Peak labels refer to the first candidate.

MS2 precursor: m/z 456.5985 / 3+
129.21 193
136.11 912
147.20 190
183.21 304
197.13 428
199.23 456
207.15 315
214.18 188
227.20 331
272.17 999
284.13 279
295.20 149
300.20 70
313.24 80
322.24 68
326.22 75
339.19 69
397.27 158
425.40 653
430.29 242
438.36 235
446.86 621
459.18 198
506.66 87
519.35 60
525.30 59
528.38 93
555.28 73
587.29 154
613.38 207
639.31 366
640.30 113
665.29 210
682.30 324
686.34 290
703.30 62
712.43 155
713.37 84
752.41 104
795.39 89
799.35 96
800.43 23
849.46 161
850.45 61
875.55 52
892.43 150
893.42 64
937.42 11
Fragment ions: 147.20 = y1, 284.13 = y2, 397.27 = y3, 199.23 = y3++, 682.30 = y5, 795.39 = y6, 892.43 = y7, 446.86 = y7++, 528.38 = y8++, 313.24 = b3, 686.34 = b6, 800.43 = b7, 875.55 = y7-NH3, 519.35 = y8-H2O++, 295.20 = b3-H2O, 459.18 = b4-NH3, 214.18 = a2, 136.11 = immonium Y, 893.42 = y7 iso1
Sequence: QLAYPINK[+43.0058]LHK 0.65

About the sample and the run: Digestion: trypsin. The instrument was Orbitrap Fusion, and the fragmentation method was HCD. Fragment masses are of low resolution, good to about 0.5 m/z.